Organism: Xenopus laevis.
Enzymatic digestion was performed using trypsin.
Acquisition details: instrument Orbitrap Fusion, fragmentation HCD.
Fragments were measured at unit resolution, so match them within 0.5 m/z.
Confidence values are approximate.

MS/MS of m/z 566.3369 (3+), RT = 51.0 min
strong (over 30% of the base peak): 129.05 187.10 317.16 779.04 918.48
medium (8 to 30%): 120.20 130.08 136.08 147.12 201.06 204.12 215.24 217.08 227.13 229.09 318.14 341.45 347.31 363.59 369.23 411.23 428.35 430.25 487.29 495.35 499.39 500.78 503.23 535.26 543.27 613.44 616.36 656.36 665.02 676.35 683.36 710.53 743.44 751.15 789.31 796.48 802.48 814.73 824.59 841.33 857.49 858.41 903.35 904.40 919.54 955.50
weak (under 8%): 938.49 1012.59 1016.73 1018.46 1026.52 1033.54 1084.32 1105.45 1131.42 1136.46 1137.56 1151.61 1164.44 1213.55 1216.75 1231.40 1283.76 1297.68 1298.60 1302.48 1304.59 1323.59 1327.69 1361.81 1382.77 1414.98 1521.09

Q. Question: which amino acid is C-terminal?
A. K = lysine.

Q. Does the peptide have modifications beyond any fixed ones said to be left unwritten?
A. No modifications to list.

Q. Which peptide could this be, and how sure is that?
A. LKEAGNINNSLLILGK [99%]

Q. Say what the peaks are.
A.
| m/z | ion |
|---|---|
| 147.12 | y1 |
| 204.12 | y2 |
| 317.16 | y3 |
| 430.25 | y4 |
| 656.36 | y6 |
| 743.44 | y7 |
| 857.49 | y8 |
| 499.39 | b5 |
| 613.44 | b6 |
| 363.59 | b7^2 |
| 129.05 | y1-H2O |
| 187.10 | y2-NH3 |
| 543.27 | y5 or y10^2 |